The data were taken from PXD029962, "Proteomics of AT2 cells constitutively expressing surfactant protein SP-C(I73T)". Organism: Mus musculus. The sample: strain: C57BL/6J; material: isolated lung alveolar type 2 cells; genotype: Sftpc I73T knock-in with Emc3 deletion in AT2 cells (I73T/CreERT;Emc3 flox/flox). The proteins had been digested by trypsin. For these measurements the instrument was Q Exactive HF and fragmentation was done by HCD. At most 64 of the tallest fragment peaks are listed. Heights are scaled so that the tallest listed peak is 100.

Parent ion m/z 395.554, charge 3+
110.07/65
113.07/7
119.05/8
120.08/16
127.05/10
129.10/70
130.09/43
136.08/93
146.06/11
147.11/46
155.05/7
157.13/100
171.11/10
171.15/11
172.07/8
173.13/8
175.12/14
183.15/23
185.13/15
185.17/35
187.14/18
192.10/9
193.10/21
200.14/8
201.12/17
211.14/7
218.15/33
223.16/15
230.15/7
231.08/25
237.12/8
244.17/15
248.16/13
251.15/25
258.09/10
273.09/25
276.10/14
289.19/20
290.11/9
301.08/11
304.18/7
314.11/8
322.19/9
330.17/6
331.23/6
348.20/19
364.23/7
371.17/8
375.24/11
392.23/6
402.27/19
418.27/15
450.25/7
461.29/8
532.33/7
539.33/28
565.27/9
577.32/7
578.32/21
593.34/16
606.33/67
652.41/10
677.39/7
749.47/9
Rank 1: NGYTPLHIAAK, probability 99%
Molecular formula: C54H85N15O15
Bonds covered: 8 of 10
Fragment annotation: 110.07 Imm-H, 129.10 y1-H2O, 130.09 y1-NH3, 136.08 Imm-Y, 147.11 y1, 155.05 b2-NH3, 172.07 b2, 200.14 y2-H2O, 201.12 y2-NH3, 218.15 y2, 289.19 y3, 322.19 internal HIA, 348.20 internal PLH, 364.23 internal LHI, 375.24 y7++, 402.27 y4, 461.29 internal PLHI, 532.33 internal PLHIA, 539.33 y5, 652.41 y6, 749.47 y7